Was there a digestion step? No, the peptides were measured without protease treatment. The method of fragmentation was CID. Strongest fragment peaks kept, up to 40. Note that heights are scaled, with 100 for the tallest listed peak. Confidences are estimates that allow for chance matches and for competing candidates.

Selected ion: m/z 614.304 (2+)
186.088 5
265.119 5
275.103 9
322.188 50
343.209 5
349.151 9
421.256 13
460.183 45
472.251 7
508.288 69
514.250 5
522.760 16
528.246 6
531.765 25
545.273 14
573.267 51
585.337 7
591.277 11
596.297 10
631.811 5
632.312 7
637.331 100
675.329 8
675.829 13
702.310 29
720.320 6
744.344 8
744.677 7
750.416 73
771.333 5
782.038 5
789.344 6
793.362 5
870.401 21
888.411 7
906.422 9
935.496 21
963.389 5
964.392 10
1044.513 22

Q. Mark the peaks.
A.
186.088 → internal-GQ
265.119 → a2
275.103 → b2-18
322.188 → y2
343.209 → internal-SVR
349.151 → internal-YGQ
421.256 → y3
460.183 → b4-18
472.251 → internal-ESVR
508.288 → y4
522.760 → b9-18^2
531.765 → b9^2
573.267 → b5-18
591.277 → b5
637.331 → y5
702.310 → b6-18
720.320 → b6
750.416 → y6
789.344 → b7-18
888.411 → b8-18
906.422 → b8
935.496 → y8
1044.513 → b9-18

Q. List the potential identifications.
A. EYGQIESVRF - almost certain

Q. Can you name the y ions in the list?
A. y2, y3, y4, y5, y6 and y8.

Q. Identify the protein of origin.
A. RNA-binding protein 34 (RBM34, P42696), residues 207 to 216.

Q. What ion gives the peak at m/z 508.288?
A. Peak m/z 508.288 -> y4: the last 4 residues (SVRF), charge 1+.

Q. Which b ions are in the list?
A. b5, b6, b8 and b9.